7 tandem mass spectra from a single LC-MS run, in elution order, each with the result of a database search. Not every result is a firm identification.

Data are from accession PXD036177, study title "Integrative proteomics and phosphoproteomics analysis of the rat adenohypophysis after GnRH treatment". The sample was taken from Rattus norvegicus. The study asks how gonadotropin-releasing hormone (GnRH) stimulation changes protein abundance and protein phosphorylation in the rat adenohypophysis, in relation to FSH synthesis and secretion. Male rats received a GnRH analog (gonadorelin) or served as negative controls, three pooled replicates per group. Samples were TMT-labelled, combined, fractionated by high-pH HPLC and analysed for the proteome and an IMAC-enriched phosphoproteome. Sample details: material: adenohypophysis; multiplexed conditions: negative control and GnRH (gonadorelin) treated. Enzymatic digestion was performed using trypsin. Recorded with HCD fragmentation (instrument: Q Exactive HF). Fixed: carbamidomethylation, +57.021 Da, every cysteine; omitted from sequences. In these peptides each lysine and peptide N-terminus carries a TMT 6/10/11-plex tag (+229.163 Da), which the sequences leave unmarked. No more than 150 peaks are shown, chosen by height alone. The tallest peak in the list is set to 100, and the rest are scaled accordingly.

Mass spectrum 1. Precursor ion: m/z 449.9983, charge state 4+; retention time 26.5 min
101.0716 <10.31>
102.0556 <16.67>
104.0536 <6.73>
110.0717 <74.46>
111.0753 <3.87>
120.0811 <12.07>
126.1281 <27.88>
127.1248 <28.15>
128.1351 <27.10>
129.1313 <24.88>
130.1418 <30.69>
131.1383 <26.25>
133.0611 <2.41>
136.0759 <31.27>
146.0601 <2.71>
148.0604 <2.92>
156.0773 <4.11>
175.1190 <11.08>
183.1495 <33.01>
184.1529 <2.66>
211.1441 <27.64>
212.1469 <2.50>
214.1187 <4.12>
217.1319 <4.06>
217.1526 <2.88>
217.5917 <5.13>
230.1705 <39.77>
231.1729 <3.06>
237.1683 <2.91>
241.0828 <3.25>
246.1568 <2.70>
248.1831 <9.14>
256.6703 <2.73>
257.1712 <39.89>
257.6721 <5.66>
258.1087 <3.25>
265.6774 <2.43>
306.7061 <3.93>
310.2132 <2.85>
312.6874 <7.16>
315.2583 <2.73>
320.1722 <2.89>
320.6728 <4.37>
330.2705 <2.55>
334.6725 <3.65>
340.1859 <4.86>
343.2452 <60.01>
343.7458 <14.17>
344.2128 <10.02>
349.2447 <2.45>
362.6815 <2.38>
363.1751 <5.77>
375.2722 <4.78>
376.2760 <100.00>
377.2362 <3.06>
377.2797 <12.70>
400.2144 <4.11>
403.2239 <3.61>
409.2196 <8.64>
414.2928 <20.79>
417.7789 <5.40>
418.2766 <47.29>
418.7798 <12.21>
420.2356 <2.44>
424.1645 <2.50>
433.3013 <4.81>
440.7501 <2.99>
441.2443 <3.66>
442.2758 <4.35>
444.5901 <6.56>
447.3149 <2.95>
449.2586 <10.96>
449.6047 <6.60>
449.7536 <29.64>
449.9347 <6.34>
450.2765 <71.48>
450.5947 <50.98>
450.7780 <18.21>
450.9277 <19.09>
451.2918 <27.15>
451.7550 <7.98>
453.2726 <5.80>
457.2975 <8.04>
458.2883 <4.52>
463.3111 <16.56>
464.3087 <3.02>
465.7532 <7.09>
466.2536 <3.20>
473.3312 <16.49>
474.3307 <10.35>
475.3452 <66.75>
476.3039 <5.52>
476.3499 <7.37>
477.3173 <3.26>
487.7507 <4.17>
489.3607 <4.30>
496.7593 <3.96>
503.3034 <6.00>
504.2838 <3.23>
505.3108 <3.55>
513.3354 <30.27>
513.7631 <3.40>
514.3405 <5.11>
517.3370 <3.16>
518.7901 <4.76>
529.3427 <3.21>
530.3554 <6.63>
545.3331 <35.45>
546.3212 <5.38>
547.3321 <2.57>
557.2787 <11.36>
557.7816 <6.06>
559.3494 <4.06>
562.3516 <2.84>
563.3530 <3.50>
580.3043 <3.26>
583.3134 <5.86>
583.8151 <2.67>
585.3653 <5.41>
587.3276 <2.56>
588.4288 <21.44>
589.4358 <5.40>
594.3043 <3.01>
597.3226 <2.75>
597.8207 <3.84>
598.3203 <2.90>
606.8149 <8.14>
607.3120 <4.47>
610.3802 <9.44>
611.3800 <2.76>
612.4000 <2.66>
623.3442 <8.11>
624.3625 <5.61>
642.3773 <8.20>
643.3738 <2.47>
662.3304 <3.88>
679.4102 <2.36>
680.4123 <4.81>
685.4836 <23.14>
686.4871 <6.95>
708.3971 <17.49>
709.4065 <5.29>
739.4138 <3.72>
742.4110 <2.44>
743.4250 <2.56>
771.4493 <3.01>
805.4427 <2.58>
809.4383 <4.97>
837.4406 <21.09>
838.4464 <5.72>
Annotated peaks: 376.2760 (y1), 463.3111 (y2), 610.3802 (y3), 513.7631 (y6++), 557.2787 (y7++), 606.8149 (y8++), 344.2128 (b1), 457.2975 (b2), 771.4493 (b5), 518.7901 (b7++), 594.3043 (b8++), 662.3304 (y9-NH3++), 101.0716 (immonium Q), 110.0717 (immonium H), 120.0811 (immonium F), 230.1705 (tag ion), 126.1281 (tag reporter), 127.1248 (tag reporter), 128.1351 (tag reporter), 129.1313 (tag reporter), 130.1418 (tag reporter), 131.1383 (tag reporter), 111.0753 (immonium H isotope), 231.1729 (tag ion isotope), 377.2797 (y1 isotope), 557.7816 (y7++ isotope), 607.3120 (y8++ isotope), 611.3800 (y3 isotope)
Candidate: NIQVSHQEFSK, carrying a sodium ion in place of a proton (+21.982 Da) at an undetermined site
Confidence: strong, 90%
Other possibilities: none close
Measured neutral mass: 1795.964 Da

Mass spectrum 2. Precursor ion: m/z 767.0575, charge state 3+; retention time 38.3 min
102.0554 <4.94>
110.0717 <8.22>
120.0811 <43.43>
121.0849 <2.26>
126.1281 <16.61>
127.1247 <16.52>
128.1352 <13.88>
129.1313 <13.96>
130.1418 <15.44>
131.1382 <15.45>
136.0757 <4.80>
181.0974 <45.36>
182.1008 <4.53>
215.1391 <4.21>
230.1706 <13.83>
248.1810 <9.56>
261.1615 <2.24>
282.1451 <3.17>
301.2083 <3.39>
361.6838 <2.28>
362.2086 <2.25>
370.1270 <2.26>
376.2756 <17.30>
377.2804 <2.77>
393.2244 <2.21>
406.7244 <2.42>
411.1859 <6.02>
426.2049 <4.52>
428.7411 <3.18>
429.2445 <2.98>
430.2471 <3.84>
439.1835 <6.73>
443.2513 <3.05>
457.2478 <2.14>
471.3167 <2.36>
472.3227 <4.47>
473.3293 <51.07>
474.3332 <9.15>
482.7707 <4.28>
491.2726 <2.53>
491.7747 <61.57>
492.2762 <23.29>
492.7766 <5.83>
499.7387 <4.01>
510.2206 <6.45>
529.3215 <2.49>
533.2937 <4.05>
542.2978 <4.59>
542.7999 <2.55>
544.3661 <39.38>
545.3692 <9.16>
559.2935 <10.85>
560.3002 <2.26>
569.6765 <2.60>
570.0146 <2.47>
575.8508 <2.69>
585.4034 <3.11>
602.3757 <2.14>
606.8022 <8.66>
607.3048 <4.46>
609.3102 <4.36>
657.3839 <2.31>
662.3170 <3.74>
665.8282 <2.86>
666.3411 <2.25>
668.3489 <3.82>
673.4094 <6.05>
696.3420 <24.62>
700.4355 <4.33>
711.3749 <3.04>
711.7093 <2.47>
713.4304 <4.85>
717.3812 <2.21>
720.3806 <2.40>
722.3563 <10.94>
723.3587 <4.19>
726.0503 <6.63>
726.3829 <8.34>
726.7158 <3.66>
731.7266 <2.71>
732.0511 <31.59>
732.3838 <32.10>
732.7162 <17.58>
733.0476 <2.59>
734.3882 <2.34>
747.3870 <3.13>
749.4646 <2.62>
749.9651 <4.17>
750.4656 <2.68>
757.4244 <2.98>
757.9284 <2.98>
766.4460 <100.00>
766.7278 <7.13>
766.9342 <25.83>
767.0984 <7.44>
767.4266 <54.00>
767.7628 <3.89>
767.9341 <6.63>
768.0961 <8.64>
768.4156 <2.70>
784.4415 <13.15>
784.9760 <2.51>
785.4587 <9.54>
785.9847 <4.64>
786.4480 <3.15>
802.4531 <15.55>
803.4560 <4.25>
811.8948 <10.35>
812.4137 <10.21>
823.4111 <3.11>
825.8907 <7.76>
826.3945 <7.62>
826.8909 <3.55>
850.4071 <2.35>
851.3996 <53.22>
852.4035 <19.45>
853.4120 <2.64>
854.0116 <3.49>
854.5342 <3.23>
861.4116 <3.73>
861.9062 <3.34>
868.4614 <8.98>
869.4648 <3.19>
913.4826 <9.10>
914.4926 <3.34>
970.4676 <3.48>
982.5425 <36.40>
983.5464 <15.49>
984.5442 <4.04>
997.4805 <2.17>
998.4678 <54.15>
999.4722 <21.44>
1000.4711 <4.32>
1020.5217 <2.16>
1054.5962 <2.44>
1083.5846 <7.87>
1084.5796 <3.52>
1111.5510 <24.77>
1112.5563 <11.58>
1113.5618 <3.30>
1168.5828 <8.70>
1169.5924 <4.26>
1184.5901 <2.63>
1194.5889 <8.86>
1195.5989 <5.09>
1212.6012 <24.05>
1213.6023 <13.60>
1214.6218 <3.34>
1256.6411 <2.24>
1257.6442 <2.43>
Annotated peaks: nothing assigned
Candidate: no confident match
Measured neutral mass: 2298.151 Da

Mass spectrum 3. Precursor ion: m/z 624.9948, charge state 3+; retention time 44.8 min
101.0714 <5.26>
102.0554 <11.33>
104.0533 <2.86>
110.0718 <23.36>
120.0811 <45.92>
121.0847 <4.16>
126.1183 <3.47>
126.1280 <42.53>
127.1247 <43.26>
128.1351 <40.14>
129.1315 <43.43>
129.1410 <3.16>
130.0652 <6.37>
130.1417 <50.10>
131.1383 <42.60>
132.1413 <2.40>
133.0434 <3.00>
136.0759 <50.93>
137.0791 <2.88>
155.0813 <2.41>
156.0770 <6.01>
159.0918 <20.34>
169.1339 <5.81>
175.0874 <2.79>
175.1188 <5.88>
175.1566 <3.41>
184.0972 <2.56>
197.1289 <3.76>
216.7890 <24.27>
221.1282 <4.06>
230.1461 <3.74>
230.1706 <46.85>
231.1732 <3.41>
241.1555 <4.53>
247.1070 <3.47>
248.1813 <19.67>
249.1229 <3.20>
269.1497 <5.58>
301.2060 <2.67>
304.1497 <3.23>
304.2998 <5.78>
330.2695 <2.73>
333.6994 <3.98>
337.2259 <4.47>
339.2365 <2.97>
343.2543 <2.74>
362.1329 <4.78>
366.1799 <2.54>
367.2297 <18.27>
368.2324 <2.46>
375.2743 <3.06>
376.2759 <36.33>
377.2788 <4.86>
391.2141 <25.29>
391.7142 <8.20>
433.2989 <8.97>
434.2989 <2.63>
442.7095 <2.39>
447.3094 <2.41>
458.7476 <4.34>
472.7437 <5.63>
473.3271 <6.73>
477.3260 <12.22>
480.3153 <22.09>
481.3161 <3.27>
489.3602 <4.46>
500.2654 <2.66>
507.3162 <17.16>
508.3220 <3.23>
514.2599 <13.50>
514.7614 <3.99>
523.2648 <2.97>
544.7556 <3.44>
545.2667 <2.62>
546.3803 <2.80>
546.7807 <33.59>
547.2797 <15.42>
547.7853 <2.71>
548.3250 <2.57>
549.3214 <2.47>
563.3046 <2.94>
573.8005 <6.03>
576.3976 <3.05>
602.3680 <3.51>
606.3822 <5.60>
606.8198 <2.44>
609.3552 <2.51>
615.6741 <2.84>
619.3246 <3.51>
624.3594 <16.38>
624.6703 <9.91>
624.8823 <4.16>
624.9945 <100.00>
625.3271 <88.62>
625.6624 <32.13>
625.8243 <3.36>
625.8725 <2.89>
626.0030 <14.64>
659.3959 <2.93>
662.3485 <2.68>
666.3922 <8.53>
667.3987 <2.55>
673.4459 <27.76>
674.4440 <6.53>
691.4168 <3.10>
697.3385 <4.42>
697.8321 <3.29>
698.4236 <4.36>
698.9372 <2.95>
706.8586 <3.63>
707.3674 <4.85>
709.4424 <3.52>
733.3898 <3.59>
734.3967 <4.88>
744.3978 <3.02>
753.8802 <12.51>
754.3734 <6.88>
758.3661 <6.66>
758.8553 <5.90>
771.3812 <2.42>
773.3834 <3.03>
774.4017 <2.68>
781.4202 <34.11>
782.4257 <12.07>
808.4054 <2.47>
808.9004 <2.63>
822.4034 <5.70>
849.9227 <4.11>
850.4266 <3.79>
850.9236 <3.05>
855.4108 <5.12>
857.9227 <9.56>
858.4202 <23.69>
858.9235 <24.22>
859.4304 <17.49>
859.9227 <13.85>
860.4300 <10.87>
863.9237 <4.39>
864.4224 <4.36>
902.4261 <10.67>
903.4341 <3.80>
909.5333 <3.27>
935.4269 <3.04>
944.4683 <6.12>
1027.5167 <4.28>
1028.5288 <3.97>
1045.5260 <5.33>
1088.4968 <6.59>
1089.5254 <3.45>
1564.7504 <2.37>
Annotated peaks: nothing assigned
Candidate: not identified
Measured neutral mass: 1871.963 Da

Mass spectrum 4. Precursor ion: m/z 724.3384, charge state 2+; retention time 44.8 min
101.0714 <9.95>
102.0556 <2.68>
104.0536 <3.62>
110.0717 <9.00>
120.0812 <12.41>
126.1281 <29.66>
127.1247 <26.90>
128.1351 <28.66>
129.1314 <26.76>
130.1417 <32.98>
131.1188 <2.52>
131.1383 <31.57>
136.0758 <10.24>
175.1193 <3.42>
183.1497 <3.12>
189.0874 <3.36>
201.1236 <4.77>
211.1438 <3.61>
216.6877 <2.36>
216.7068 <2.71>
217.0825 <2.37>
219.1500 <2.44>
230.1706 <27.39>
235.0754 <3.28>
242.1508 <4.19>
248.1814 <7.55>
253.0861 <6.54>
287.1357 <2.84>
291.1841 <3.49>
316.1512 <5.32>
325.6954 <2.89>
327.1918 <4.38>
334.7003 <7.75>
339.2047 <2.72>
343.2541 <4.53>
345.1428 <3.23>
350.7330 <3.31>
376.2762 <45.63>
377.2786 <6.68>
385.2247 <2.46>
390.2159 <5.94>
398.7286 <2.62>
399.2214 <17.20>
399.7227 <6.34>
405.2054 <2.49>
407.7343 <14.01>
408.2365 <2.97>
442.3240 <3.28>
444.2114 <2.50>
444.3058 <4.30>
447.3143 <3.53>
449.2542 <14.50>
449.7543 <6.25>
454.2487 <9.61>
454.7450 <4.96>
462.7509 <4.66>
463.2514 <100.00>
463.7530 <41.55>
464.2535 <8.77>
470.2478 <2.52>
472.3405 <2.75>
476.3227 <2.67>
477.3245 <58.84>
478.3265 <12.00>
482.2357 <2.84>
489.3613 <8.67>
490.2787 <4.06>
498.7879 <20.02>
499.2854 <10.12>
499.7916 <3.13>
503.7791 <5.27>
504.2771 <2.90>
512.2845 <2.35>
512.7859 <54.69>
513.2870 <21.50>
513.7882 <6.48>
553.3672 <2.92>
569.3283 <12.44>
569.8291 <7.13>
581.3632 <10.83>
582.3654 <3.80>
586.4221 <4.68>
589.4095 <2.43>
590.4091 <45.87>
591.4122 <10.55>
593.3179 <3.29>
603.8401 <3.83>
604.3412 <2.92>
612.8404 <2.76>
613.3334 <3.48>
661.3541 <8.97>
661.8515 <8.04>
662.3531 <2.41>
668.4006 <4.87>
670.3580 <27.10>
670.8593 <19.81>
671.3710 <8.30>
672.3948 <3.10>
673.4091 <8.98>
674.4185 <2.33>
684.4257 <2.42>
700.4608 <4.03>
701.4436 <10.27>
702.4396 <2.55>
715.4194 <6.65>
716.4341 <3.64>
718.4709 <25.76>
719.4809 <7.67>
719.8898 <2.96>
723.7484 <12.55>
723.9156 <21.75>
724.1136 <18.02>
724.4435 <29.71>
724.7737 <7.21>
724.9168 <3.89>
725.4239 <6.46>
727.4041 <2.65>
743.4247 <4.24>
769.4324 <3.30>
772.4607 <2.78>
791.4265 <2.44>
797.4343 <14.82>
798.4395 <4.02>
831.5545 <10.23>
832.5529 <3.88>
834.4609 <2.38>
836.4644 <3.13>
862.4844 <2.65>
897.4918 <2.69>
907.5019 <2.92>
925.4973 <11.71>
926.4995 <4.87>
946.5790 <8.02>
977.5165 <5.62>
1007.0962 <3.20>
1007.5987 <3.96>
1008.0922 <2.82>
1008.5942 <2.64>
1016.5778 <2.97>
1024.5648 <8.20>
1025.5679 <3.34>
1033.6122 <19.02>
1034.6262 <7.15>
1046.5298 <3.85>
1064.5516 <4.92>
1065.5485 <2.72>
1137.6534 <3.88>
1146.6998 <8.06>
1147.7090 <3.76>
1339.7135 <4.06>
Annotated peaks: 253.0861 (y2), 343.2541 (b1), 442.3240 (b2), 715.4194 (b5), 862.4844 (b6), 977.5165 (b7), 1064.5516 (b8), 189.0874 (y2-CH4SO), 235.0754 (y2-H2O), 1046.5298 (b8-H2O), 102.0556 (immonium E), 104.0536 (immonium M), 120.0812 (immonium F), 230.1706 (tag ion), 126.1281 (tag reporter), 127.1247 (tag reporter), 128.1351 (tag reporter), 129.1314 (tag reporter), 130.1417 (tag reporter), 131.1383 (tag reporter), 1065.5485 (b8 isotope)
Candidate: IVGSEFDSMM(ox)S
Confidence: moderate, 75%
Other possibilities: something else (very weak, 25%)
Measured neutral mass: 1446.662 Da

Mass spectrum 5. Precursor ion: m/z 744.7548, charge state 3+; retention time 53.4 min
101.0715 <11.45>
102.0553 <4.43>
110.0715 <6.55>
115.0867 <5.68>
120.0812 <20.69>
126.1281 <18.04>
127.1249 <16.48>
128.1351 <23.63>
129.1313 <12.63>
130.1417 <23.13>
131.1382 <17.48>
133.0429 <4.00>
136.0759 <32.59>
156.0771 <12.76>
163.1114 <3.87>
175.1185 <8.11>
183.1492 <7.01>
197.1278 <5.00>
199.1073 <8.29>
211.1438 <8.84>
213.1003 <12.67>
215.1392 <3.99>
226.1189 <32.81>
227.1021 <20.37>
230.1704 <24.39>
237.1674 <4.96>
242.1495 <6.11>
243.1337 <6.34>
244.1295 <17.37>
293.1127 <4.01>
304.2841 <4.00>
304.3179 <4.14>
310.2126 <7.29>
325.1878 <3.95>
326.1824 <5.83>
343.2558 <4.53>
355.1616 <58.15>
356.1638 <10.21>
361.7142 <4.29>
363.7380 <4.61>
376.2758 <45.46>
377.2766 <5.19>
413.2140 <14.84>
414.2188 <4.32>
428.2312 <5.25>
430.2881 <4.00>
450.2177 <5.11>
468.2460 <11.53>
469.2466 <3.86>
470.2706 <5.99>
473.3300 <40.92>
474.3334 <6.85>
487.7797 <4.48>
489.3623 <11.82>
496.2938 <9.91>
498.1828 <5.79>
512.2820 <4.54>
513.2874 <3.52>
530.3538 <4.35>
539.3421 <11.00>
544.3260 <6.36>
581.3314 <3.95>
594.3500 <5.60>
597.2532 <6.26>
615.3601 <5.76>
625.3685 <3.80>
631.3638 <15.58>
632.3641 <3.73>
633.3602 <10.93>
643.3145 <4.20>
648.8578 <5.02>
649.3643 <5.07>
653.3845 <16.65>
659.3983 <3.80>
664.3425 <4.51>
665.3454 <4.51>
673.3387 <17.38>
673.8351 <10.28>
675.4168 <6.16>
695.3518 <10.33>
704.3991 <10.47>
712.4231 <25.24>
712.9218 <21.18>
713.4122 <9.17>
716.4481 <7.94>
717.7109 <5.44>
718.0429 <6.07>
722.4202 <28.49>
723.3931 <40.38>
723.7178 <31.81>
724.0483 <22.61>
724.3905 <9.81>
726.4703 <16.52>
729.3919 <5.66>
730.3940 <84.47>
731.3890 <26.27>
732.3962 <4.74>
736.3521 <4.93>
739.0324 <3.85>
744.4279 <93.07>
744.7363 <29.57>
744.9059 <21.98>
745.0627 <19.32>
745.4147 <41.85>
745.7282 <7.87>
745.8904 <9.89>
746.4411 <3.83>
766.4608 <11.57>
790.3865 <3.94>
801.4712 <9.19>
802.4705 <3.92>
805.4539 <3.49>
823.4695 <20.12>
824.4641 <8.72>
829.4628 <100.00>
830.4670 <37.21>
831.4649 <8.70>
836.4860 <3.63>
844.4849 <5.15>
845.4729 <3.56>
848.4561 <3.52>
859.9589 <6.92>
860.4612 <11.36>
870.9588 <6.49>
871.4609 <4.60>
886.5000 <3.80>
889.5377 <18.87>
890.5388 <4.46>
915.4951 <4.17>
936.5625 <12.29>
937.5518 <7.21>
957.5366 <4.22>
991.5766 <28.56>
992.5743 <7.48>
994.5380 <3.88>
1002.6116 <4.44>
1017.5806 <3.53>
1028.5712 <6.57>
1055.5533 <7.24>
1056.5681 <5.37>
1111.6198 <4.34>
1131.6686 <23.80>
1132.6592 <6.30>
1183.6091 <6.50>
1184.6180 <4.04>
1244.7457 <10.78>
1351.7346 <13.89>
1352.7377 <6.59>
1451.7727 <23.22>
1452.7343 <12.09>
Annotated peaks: 156.0771 (y1), 213.1003 (y2), 326.1824 (y3), 413.2140 (y4), 512.2820 (y5), 625.3685 (y6), 722.4202 (y7), 361.7142 (y7++), 823.4695 (y8), 936.5625 (y9), 430.2881 (b2), 544.3260 (b3), 615.3601 (b4), 730.3940 (b5), 829.4628 (b6), 1055.5533 (b8), 1183.6091 (b9), 805.4539 (y8-H2O), 801.4712 (a6), 310.2126 (internal-PLV), 355.1616 (internal-PEQ), 468.2460 (internal-PEQL), 581.3314 (internal-PEQLI), 101.0715 (immonium Q), 102.0553 (immonium E), 110.0715 (immonium H), 230.1704 (tag ion), 126.1281 (tag reporter), 127.1249 (tag reporter), 128.1351 (tag reporter), 129.1313 (tag reporter), 130.1417 (tag reporter), 131.1382 (tag reporter), 356.1638 (internal-PEQ isotope), 414.2188 (y4 isotope), 469.2466 (internal-PEQL isotope), 802.4705 (a6 isotope), 830.4670 (b6 isotope), 831.4649 (b6 2nd isotope), 1184.6180 (b9 isotope)
Candidate: SLNADVPEQLITPLVSLGH
Confidence: very strong, 99%
Other possibilities: none close
Modifications: only the fixed ones
Theoretical neutral mass: 2231.2364 Da
Error: +2.7 ppm
Bond coverage: 16 of 18
Measured neutral mass: 2231.243 Da

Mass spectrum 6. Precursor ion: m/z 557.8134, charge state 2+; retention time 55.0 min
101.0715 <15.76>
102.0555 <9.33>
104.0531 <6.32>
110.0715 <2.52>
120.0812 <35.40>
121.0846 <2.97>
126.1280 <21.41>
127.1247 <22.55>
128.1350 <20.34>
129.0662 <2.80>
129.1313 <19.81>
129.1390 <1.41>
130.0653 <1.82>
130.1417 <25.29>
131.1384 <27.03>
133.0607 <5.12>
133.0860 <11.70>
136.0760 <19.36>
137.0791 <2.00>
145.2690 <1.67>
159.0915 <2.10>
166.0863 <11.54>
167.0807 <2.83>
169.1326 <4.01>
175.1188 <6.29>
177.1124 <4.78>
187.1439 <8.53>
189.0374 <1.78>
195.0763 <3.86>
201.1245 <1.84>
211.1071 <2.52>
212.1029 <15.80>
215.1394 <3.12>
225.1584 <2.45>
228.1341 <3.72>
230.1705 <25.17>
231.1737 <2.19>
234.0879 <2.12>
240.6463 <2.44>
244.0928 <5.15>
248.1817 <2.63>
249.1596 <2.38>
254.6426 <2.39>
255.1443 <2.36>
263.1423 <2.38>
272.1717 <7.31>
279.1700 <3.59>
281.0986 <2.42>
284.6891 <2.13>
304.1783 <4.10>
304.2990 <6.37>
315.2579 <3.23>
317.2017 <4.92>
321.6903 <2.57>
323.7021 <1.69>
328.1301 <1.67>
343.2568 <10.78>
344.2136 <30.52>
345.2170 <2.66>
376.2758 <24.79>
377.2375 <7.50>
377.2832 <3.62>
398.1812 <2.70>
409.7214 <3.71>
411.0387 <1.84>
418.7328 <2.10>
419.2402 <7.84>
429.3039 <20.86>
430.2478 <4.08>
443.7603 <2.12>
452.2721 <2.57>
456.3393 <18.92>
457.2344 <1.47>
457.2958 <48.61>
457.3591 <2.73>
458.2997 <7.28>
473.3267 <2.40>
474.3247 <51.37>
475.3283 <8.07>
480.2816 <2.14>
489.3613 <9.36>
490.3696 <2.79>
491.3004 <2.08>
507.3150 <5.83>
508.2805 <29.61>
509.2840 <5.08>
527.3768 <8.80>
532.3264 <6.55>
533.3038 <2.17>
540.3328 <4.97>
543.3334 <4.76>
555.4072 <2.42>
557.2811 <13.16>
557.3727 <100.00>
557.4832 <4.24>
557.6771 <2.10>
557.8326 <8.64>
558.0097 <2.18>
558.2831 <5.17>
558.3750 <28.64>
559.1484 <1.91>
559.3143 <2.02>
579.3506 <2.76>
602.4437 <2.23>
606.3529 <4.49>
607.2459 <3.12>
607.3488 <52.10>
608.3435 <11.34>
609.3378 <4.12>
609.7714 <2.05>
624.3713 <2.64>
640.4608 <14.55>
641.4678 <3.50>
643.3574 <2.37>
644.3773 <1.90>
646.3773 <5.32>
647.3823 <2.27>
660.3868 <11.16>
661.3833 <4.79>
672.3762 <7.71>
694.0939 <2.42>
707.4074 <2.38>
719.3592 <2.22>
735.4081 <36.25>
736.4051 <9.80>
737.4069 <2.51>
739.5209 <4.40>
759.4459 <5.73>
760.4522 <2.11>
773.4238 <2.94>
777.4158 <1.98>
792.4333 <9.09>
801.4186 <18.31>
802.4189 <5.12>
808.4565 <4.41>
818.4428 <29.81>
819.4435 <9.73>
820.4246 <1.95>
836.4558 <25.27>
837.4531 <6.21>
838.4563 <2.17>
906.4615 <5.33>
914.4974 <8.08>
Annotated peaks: 166.0863 (y1), 279.1700 (y2), 377.2375 (b1), 508.2805 (b2), 607.3488 (b3), 735.4081 (b4), 836.4558 (b5), 818.4428 (b5-H2O), 480.2816 (a2), 579.3506 (a3), 808.4565 (a5), 101.0715 (immonium Q), 104.0531 (immonium M), 120.0812 (immonium F), 230.1705 (tag ion), 126.1280 (tag reporter), 127.1247 (tag reporter), 128.1350 (tag reporter), 129.1313 (tag reporter), 129.1390 (tag reporter), 130.1417 (tag reporter), 131.1384 (tag reporter), 121.0846 (immonium F isotope), 231.1737 (tag ion isotope), 509.2840 (b2 isotope), 736.4051 (b4 isotope), 737.4069 (b4 2nd isotope), 819.4435 (b5-H2O isotope), 837.4531 (b5 isotope), 838.4563 (b5 2nd isotope)
Candidate: FMVQTIF
Confidence: strong, 95%
Other possibilities: none close
Modifications: only the fixed ones
Theoretical neutral mass: 1113.6095 Da
Error: +2.4 ppm
Bond coverage: 6 of 6
Measured neutral mass: 1113.612 Da

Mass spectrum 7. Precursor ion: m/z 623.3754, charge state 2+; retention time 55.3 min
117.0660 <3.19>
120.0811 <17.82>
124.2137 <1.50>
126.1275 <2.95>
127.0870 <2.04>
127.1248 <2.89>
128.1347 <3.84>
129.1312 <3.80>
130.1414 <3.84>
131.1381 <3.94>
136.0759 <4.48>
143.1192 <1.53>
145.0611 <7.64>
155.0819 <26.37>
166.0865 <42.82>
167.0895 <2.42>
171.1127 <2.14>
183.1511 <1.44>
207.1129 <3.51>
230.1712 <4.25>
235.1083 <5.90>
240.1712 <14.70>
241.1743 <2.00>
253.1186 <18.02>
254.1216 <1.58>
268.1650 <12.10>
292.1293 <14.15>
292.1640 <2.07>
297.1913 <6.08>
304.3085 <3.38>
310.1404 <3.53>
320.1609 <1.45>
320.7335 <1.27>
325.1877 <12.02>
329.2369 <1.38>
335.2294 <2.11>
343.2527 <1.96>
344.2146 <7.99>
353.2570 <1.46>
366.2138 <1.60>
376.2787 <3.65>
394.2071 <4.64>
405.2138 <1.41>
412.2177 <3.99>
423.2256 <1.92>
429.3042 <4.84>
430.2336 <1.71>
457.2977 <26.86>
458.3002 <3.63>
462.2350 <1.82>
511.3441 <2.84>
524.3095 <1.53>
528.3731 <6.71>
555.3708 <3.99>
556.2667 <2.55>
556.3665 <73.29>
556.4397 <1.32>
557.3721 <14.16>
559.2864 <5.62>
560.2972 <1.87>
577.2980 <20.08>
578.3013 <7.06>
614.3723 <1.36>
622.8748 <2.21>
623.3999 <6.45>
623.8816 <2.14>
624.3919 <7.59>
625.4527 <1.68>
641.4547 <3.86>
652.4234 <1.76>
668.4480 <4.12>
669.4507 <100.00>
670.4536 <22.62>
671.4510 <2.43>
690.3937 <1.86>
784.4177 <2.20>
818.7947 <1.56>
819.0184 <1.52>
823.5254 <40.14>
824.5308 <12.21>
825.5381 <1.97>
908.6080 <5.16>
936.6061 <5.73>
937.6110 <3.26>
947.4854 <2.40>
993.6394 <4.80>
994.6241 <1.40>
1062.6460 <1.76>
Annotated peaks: 166.0865 (y1), 253.1186 (y2), 310.1404 (y3), 423.2256 (y4), 577.2980 (y6), 344.2146 (b1), 457.2977 (b2), 556.3665 (b3), 669.4507 (b4), 823.5254 (b6), 936.6061 (b7), 993.6394 (b8), 235.1083 (y2-H2O), 292.1293 (y3-H2O), 405.2138 (y4-H2O), 462.2350 (y5-H2O), 559.2864 (y6-H2O), 652.4234 (b4-NH3), 1062.6460 (b9-H2O), 429.3042 (a2), 528.3731 (a3), 641.4547 (a4), 614.3723 (parent-H2O++), 117.0660 (internal-GS-CO), 127.0870 (internal-PG-CO), 143.1192 (internal-GI-CO), 145.0611 (internal-GS), 155.0819 (internal-PG), 171.1127 (internal-GI), 268.1650 (internal-LPG), 325.1877 (internal-PGIG), 412.2177 (internal-PGIGS), 120.0811 (immonium F), 230.1712 (tag ion), 126.1275 (tag reporter), 127.1248 (tag reporter), 128.1347 (tag reporter), 129.1312 (tag reporter), 130.1414 (tag reporter), 131.1381 (tag reporter), 167.0895 (y1 isotope), 254.1216 (y2 isotope), 458.3002 (b2 isotope), 557.3721 (b3 isotope), 578.3013 (y6 isotope), 670.4536 (b4 isotope), 671.4510 (b4 2nd isotope), 824.5308 (b6 isotope), 825.5381 (b6 2nd isotope), 937.6110 (b7 isotope)
Candidate: NLVLPGIGSF
Confidence: very strong, 99%
Other possibilities: none close
Modifications: only the fixed ones
Theoretical neutral mass: 1244.7332 Da
Error: +2.5 ppm
Bond coverage: 8 of 9
Measured neutral mass: 1244.736 Da